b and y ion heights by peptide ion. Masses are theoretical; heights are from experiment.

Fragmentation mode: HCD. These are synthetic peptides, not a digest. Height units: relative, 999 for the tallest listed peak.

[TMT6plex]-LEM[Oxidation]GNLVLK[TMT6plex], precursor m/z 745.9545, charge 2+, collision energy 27
343.254 500 b1
376.276 999 y1
472.297 749 b2
489.360 749 y2
588.428 250 y3
1115.633 250 b8

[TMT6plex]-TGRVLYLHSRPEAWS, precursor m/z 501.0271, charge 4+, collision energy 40
106.050 220 y1
272.674 90 b3++
292.129 20 y2
322.208 20 b4++
331.218 30 b1
378.750 60 b5++
388.239 50 b2
390.571 20 b8+++
460.282 140 b6++
471.616 110 b10+++
503.967 70 b11+++
516.824 130 b7++
546.981 999 b12+++
570.660 160 b13+++
585.353 80 b8++
628.869 50 b9++
706.920 30 b10++
819.968 40 b12++
832.395 20 y7
855.486 30 b13++
919.556 20 b6
1032.640 20 b7

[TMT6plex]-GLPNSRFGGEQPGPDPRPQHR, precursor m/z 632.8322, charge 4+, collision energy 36
175.119 80 y1
287.192 20 b1
395.725 999 y6++
400.276 40 b2
537.289 80 y4
578.802 10 y10++
622.833 40 b10++
686.862 50 b11++
763.899 20 b13++
790.443 20 y6
869.939 529 b15++
1372.717 20 b11

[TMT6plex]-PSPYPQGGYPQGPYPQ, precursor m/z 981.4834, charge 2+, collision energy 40
147.076 300 y1
244.129 999 y2
407.193 30 y3
414.255 250 b2
504.245 10 y4
511.308 20 b3
561.267 10 y5
674.371 290 b4
899.482 50 b6
956.504 40 b7
1013.525 100 b8
1176.589 30 b9

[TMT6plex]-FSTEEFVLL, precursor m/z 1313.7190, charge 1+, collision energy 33
377.239 200 b1
464.271 140 b2
565.318 110 b3
694.361 330 b4
823.404 869 b5
970.472 999 b6
1069.540 679 b7
1182.624 280 b8

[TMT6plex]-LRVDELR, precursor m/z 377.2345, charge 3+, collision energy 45
175.119 999 y1
250.181 310 b2++
288.203 639 y2
299.716 30 b3++
343.254 320 b1
357.229 559 b4++
394.225 20 y6++
417.246 280 y3
421.750 10 b5++
499.355 10 b2
532.273 170 y4
598.424 10 b3
631.341 120 y5
713.451 10 b4

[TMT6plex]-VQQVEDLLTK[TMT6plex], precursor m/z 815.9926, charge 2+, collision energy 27
329.239 729 b1
376.276 639 y1
457.297 320 b2
477.323 559 y2
585.356 420 b3
590.407 300 y3
684.424 380 b4
703.492 999 y4
813.467 300 b5
818.518 240 y5
928.494 989 b6
947.561 480 y6
1041.578 230 b7
1154.662 420 b8
1255.710 190 b9
1302.747 460 y9

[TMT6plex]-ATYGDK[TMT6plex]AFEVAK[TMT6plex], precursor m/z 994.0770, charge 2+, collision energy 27
301.207 180 b1
376.276 400 y1
402.255 70 b2
447.313 310 y2
546.381 140 y3
565.318 90 b3
625.897 999 y7++
675.424 90 y4
711.922 80 y9++
721.390 90 b9++
737.367 500 b5
770.924 140 b10++
793.453 110 y10++
806.443 250 b11++
822.492 80 y5
843.977 210 y11++
893.529 130 y6
1094.625 80 b6
1250.787 300 y7
1422.836 80 y9
1441.773 140 b9
1611.878 110 b11

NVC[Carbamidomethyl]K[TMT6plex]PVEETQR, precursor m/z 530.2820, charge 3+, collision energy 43
175.119 380 y1
214.119 170 b2
303.178 50 y2
374.149 60 b3
404.225 170 y3
429.719 40 y7++
533.268 250 y4
608.348 200 y8++
662.310 320 y5
688.364 280 y9++
761.379 160 y6
858.432 999 y7

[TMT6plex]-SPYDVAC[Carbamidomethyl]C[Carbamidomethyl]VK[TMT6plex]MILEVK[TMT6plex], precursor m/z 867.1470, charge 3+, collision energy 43
317.202 809 b1
376.276 999 y1
475.344 450 y2
577.318 100 b3
604.387 250 y3
659.930 70 y7++
692.345 809 b4
709.464 50 y8++
717.471 320 y4
789.480 90 y9++
791.414 210 b5
819.923 250 b10++
830.555 170 y5
862.451 130 b6
869.495 70 y10++
885.443 120 b11++
905.014 110 y11++
941.985 50 b12++
954.548 60 y12++
961.595 160 y6
1022.481 80 b7
1063.048 60 b14++
1142.119 70 y15++
1182.512 40 b8
1281.581 40 b9

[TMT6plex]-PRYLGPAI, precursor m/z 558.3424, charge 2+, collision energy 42
132.102 197 y1
203.139 106 y2
300.192 288 y3
357.213 136 y4
380.239 166 b4++
408.750 787 b5++
457.276 999 b6++
470.297 30 y5
483.324 182 b2
492.795 288 b7++
646.387 121 b3
759.471 166 b4
816.493 818 b5
984.583 61 b7

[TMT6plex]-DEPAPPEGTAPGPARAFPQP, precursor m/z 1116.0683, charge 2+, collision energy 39
116.071 20 y1
341.182 100 y3
345.197 999 b1
474.240 919 b2
488.250 60 y4
571.292 559 b3
642.330 679 b4
715.389 30 y6
739.382 30 b5
746.881 30 y15++
786.426 30 y7
795.407 200 y16++
836.928 50 b15++
883.478 60 y8
940.500 80 y9
945.981 30 b17++
965.478 60 b7
1022.499 30 b8
1037.553 370 y10
1058.537 60 b19++
1108.590 140 y11
1123.547 40 b9
1194.584 70 b10
1209.637 50 y12
1266.659 270 y13
1395.702 60 y14
1492.754 190 y15
1589.807 280 y16
1660.844 60 y17
1757.897 180 y18

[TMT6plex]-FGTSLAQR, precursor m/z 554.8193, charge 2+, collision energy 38
175.119 999 y1
303.178 60 y2
374.215 70 y3
377.239 230 b1
434.260 110 b2
487.299 70 y4
535.308 180 b3
574.331 110 y5
622.340 839 b4
675.378 70 y6
732.400 460 y7
735.424 689 b5
806.461 500 b6
934.520 240 b7